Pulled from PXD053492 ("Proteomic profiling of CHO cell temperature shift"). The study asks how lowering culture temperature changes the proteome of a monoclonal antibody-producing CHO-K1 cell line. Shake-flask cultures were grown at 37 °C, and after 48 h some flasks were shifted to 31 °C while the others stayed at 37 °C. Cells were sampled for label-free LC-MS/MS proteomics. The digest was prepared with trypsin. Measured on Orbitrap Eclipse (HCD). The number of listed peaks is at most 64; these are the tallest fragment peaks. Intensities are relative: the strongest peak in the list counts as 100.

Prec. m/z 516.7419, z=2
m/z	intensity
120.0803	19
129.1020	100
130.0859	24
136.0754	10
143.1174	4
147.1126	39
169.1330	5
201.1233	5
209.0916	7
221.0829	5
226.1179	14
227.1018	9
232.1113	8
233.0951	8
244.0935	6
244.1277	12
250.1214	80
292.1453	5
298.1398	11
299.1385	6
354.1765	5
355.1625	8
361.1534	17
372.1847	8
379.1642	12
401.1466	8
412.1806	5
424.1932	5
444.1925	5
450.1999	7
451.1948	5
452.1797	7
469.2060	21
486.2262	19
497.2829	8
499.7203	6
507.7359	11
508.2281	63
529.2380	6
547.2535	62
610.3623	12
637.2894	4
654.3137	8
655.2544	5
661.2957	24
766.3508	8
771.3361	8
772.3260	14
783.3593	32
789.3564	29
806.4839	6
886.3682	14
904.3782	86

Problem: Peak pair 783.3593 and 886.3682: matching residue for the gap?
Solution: It works out to 103.0089, which fits cysteine (C) (residue mass 103.0092).

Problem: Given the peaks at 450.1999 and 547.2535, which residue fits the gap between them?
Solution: Spacing 97.0536 -> proline (P), residue mass 97.0528.

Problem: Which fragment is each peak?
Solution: 147.11 (y1+ +K), 250.12 (y2+ +C), 379.16 (y3+ +E), 450.20 (y4+ +A), 547.25 (y5+ +P), 661.30 (y6+ +N), 789.36 (y7+ +Q), 904.38 (y8+ +D), 244.13 (b2+ +KD), 372.18 (b3+ +Q), 486.23 (b4+ +N), 292.15 (b5++ +P), 654.31 (b6+ +A), 783.36 (b7+ +E), 886.37 (b8+ +C), 129.10 (y1-H2O+), 130.09 (y1-NH3+), 232.11 (y2-H2O+), 233.10 (y2-NH3+), 361.15 (y3-H2O+), 529.24 (y5-H2O+), 771.34 (y7-H2O+), 772.33 (y7-NH3+), 226.12 (b2-H2O+), 227.10 (b2-NH3+), 354.18 (b3-H2O+), 355.16 (b3-NH3+), 469.21 (b4-NH3+), 637.29 (b6-NH3+), 507.74 (precursor-H2O++), 508.23 (precursor-NH3++), 244.09 (int(DQ)), 298.14 (int(PAE)), 401.15 (int(PAEC)), 412.18 (int(NPAE))

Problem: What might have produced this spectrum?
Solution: KDQNPAECK - 99%

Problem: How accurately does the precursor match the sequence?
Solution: The calculated m/z comes out at 516.7426, for an error of -1.3 ppm.

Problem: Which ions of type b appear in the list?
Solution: b2, b3, b4, b5, b6, b7 and b8.

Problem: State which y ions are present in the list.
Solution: y1, y2, y3, y4, y5, y6, y7 and y8.

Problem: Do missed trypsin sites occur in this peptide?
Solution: The missed-cleavage count is 1, with no cut after K1.